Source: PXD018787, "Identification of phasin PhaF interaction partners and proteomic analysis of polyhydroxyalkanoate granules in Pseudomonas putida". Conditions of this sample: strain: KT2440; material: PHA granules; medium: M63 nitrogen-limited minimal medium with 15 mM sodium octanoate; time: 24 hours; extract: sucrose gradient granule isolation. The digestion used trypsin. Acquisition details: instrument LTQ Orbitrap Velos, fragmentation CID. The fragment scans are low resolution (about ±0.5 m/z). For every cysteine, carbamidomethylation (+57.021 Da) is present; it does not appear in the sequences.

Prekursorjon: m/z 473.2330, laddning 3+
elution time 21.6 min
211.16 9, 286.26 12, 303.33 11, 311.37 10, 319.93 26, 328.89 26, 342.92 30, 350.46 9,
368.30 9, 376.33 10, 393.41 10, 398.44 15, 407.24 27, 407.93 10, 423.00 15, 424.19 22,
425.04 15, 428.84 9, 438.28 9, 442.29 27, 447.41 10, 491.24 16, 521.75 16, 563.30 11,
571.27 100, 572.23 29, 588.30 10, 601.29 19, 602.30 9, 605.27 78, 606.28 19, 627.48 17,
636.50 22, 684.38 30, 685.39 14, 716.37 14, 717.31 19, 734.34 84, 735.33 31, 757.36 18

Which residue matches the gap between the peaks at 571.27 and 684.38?
The spacing of 113.11 matches leucine or isoleucine (L/I), whose residue mass is 113.08.

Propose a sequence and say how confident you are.
KGAGQELENDTQK
Probability correct: 99%

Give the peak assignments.
286.26: b6 2+
303.33: y5 2+
342.92: b7 2+
376.33: y3
407.24: b8 2+
424.19: y7 2+ or b5-H2O
442.29: b5
491.24: y4
521.75: b10 2+
563.30: b11-H2O 2+
571.27: b6
588.30: y5-NH3
605.27: y5
606.28: y5 iso1
627.48: b12-H2O 2+
636.50: b12 2+ or y12-H2O 2+
684.38: b7
685.39: b7 iso1
717.31: y6-NH3
734.34: y6
735.33: y6 iso1